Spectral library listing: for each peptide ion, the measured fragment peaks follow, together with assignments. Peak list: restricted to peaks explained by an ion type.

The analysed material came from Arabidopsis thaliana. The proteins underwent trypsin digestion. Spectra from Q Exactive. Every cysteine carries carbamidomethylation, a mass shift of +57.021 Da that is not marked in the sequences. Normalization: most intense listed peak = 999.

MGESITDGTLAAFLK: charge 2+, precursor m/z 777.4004
407.264:92 (y3)
478.304:53 (y4)
500.217:54 (b5-H2O)
549.344:69 (y5)
662.427:48 (y6)
820.501:241 (y8)
935.520:126 (y9)
1036.571:999 (y10)
1149.658:127 (y11)
1236.694:228 (y12)
Confidence: 0.99